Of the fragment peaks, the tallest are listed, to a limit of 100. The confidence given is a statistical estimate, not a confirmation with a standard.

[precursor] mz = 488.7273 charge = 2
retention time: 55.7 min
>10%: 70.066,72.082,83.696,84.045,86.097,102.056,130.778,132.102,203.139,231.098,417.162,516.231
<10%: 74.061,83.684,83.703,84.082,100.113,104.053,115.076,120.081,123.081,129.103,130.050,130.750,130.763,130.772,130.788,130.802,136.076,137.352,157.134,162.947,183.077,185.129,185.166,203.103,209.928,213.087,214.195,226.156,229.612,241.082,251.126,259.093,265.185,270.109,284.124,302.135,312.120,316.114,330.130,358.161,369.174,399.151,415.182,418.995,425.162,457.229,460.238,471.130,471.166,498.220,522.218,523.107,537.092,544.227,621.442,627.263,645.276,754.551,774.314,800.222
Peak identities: 132.10: y1 +L, 203.14: y2 +A, 231.10: b2 +TE, 302.14: b3 +A, 417.16: b4 +D, 516.23: b5 +V, 645.28: b6 +E, 774.31: b7 +E, 185.13: y2-H2O, 213.09: b2-H2O, 284.12: b3-H2O, 399.15: b4-H2O, 498.22: b5-H2O, 627.26: b6-H2O, 74.06: a1, 203.10: a2, 241.08: EE-H2O internal, 259.09: EE internal, 312.12: EEA-H2O internal, 316.11: EAD internal, 330.13: EEA internal, 358.16: VEE internal, 415.18: EADV internal, 72.08: immonium V, 84.05: immonium E-H2O, 86.10: immonium L/I, 102.06: immonium E
ID: TEADVEEAL
ID confidence: 0.99
Modified residues: none | Formula: C40H65N9O19 | Monoisotopic mass: 975.4397 Da | Intensity explained: 64% | Bonds covered: 7 of 8 | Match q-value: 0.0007 | Species: Homo sapiens | Observed mass: 975.440 Da | Residues whose order the peaks leave open: T1-E2

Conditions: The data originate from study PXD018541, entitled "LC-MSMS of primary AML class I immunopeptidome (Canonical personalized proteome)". Organism: Homo sapiens. Sample details: material: leukemic blasts; clinical group: acute myeloid leukemia; extract: MHC class I peptides. The peptides went into the measurement without being digested by a protease. Measurements were performed with Q Exactive HF as the instrument.